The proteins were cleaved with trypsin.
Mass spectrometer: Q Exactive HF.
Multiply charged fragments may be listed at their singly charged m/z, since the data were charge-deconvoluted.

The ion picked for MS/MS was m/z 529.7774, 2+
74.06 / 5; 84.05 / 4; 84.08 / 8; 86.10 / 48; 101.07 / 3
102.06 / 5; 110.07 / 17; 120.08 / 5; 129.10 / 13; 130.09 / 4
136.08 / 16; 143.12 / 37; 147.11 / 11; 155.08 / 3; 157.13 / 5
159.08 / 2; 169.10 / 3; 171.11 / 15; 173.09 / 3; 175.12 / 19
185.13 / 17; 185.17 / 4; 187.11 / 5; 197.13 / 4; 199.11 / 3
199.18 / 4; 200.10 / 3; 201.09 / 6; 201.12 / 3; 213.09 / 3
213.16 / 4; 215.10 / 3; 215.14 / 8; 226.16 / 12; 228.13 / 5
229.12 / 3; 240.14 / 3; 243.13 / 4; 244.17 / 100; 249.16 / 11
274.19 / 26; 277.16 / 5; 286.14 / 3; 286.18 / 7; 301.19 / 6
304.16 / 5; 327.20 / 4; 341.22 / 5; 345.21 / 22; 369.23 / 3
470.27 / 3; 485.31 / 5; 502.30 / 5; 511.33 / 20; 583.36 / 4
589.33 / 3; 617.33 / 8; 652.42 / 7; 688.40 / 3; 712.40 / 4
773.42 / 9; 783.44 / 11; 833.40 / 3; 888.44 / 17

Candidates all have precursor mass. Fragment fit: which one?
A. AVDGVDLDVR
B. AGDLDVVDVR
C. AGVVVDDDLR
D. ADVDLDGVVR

A: AVDGVDLDVR.

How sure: 99%
Identified fragments:
86.10  immonium L/I
143.12  a2
274.19  y2
175.12  y1
888.44  y8
171.11  b2
773.42  y7
617.33  y5
502.30  y4
286.14  b3